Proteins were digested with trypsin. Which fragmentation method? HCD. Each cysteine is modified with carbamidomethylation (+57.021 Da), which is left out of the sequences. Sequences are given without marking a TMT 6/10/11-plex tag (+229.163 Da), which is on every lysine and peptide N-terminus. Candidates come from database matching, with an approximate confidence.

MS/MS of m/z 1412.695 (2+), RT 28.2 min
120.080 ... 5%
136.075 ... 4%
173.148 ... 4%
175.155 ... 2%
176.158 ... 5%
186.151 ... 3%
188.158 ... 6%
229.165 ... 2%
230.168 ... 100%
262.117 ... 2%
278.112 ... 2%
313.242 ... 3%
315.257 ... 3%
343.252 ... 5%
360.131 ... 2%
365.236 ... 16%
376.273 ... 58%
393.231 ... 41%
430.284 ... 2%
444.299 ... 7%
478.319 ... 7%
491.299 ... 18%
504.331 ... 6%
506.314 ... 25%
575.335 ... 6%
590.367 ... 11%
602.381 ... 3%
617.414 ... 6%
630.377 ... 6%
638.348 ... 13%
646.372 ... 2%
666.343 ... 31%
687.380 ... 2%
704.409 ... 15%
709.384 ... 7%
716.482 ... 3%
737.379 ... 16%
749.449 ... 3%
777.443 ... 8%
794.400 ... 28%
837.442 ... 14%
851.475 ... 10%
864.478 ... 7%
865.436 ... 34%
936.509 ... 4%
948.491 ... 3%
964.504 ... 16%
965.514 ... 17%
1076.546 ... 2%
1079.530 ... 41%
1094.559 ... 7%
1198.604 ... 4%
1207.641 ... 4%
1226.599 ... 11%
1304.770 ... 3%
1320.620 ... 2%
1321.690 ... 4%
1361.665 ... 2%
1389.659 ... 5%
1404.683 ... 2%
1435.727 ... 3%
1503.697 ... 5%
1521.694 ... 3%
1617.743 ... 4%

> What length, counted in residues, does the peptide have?
Peptide length = 20 residues.

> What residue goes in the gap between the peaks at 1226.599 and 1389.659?
The distance between the peaks is 163.060, which fits the residue mass of tyrosine (Y), 163.063.

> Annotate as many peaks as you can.
376.273 -> y1, 491.299 -> y2, 590.367 -> y3, 704.409 -> y4, 851.475 -> y5, 965.514 -> y6, 1094.559 -> y7, 1207.641 -> y8, 1321.690 -> y9, 1435.727 -> y10, 393.231 -> b1, 506.314 -> b2, 666.343 -> b3, 737.379 -> b4, 794.400 -> b5, 865.436 -> b6, 964.504 -> b7, 1079.530 -> b8, 1226.599 -> b9, 1389.659 -> b10, 1503.697 -> b11, 1617.743 -> b12, 687.380 -> y4-NH3, 948.491 -> y6-NH3, 1076.546 -> y7-H2O, 365.236 -> a1, 478.319 -> a2, 638.348 -> a3, 709.384 -> a4, 837.442 -> a6, 936.509 -> a7, 1198.604 -> a9, 1361.665 -> a10, 262.117 -> int NF, 278.112 -> int YN, 360.131 -> int CAGA, 120.080 -> imm F, 136.075 -> imm Y, 230.168 -> cleaved tag

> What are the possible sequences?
{"YLCAGAVDFYNNLENFNVDK": "firm"}

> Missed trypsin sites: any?
No, none.

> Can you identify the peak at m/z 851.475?
Peak m/z 851.475 -> y5: the last 5 residues (FNVDK), charge 1+.